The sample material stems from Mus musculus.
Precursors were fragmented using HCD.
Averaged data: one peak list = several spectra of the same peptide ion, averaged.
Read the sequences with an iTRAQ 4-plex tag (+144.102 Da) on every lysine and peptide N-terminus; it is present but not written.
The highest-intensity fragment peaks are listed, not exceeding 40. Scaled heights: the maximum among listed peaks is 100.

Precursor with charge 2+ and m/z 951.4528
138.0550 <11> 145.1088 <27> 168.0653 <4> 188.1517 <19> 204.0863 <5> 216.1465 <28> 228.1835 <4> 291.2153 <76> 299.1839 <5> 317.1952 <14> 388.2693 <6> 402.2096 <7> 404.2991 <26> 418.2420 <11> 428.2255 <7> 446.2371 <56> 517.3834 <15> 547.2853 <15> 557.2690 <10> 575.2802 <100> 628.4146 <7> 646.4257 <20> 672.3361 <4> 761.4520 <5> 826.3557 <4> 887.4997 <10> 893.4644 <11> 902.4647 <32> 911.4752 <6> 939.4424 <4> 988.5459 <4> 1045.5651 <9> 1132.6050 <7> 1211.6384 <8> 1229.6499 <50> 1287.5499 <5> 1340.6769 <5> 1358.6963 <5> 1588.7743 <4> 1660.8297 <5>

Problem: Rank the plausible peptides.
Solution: ATEEPSGTGS[Phospho]DELIK - 85%; alternatively ATEEPSGT[Phospho]GSDELIK - 10%
Positional isomers that this scan does not fully resolve.

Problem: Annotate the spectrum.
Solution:
145.1088,whole tag
188.1517,a1
216.1465,b1
291.2153,y1
299.1839,b2-H2O
317.1952,b2
404.2991,y2
418.2420,a3
428.2255,b3-H2O
446.2371,b3
517.3834,y3
547.2853,a4
557.2690,b4-H2O
575.2802,b4
628.4146,y4-H2O
646.4257,y4
672.3361,b5
761.4520,y5
887.4997,y7-H3PO4
902.4647,prec-H3PO4(2+)
988.5459,y8-H3PO4
1045.5651,y9-H3PO4
1132.6050,y10-H3PO4
1229.6499,y11-H3PO4
1287.5499,b12-H3PO4
1358.6963,y12-H3PO4
1588.7743,y14-H3PO4

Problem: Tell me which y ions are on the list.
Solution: y1, y2, y3, y4 and y5.

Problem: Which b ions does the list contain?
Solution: b1, b2, b3, b4 and b5.

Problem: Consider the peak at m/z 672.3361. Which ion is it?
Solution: mz=672.3361; ion=b5; description=the first 5 residues (ATEEP), charge 1+